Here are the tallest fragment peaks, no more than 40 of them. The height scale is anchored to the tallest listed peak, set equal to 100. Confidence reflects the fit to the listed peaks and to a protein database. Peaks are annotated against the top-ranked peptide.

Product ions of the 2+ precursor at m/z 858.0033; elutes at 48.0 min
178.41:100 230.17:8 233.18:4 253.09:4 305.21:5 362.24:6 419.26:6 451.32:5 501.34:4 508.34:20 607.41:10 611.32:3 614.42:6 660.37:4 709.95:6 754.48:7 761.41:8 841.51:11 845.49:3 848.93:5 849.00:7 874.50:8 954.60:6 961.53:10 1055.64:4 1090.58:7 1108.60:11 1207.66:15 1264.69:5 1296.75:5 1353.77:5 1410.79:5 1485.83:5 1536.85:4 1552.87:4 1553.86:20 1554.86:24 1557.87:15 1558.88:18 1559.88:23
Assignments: 305.21 -> whole tag, 362.24 -> b1+, 419.26 -> b2+, 451.32 -> y1+, 508.34 -> y2+, 607.41 -> y3+, 660.37 -> b5+, 754.48 -> y4+, 761.41 -> b6+, 841.51 -> y5+, 849.00 -> prec-H2O++, 874.50 -> b7+, 954.60 -> y6+, 961.53 -> b8+, 1055.64 -> y7+, 1090.58 -> b9-H2O+, 1108.60 -> b9+, 1207.66 -> b10+, 1264.69 -> b11+, 1296.75 -> y10+, 1353.77 -> y11+
Rank 1: (tmtpro)-GGPGSTLSFVGK(tmtpro)
Confidence in the match: confident, 99%
Modifications: a TMTpro tag on the N-terminus and a TMTpro tag on K12 | Precursor mass error: +0.6 ppm | Explained intensity: 39% | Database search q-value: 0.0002 | Source protein: Telomerase RNA component interacting RNase (TRIR, Q9BQ61) | Residues: 107-118 | Precursor neutral mass: 1713.992 Da

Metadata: Source species: Homo sapiens. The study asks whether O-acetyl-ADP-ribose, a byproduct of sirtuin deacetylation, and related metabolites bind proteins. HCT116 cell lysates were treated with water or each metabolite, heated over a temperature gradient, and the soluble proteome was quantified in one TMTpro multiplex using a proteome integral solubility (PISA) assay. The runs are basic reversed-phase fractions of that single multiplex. Experimental condition: strain: HCT116; material: cell lysate; extract: soluble fraction after 48-58 °C heat gradient; multiplexed treatments: water control, O-acetyl-ADP-ribose, ADP-ribose, nicotinamide, NAD, AMP (1 mM each). The enzyme used for digestion was trypsin. The measurements used Orbitrap Fusion Lumos as the mass spectrometer and HCD for fragmentation.